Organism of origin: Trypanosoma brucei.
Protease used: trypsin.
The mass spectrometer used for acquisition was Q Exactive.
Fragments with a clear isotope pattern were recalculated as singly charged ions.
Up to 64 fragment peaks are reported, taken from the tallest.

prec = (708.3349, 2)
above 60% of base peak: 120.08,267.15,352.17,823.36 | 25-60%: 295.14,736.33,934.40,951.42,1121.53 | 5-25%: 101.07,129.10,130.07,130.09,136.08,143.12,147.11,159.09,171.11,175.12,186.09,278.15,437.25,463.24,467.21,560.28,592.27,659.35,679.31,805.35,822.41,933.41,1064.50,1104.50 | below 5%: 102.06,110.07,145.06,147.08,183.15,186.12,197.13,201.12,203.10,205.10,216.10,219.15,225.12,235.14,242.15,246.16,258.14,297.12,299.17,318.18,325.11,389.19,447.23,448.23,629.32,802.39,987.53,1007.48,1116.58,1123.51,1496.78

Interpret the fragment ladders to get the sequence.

Precursor m/z 708.3349 at 2+ works out to 1414.655 Da neutral mass.

y series, C-terminal end first, starting from the mass of water plus a proton (19.018):
y1 147.11: +128.09 = K
y2 278.15: +131.04 = M
y4 463.24: +185.09 = a gap consistent with A + N, or G + Q
y5 592.27: +129.03 = E
y6 679.31: +87.04 = S
y7 736.33: +57.02 = G
y8 823.36: +87.03 = S
y9 951.42: +128.06 = Q
y10 1064.50: +113.08 = L/I
y11 1121.53: +57.03 = G
What remains between the final y ion and the whole peptide (MH+)? 294.13 = tentatively F + F

b series read N-terminus first; origin at a proton (1.007):
b2 295.14: +294.13 = tentatively F + F
b3 352.17: +57.03 = G

Result: [294.13]GLQSGSE[185.09]MK, incomplete where a mass is shown. Leu and Ile weigh the same, so both are written L.

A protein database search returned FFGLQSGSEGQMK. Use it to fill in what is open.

- FF: calculated 294.137, observed 294.13
- GQ: calculated 185.080, observed 185.09
Total: 1414.655 Da calculated, 1414.655 Da from the precursor.

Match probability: 99%
Explained peaks: Imm-F = 120.08; b(3) = 352.17; a(2) = 267.15; y(8) = 823.36; y(11) = 1121.53; y(9)-NH3 = 934.40; b(2) = 295.14; y(7) = 736.33; y(9) = 951.42; y(4) = 463.24; y(1)-H2O = 129.10; internal GL-CO = 143.12; Imm-Q = 101.07; y(1) = 147.11; internal GL = 171.11; y(9)-H2O = 933.41; y(11)-NH3 = 1104.50; y(6) = 679.31; y(10) = 1064.50; y(2) = 278.15; y(8)-H2O = 805.35; y(1)-NH3 = 130.09; y(5) = 592.27; internal GQ = 186.09; y(9)-H2O 2+ = 467.21; internal FG = 205.10; internal LQ = 242.15; internal FGL = 318.18; internal GLQ = 299.17; internal SG = 145.06; internal QS = 216.10; Imm-E = 102.06; y(3)-NH3 = 389.19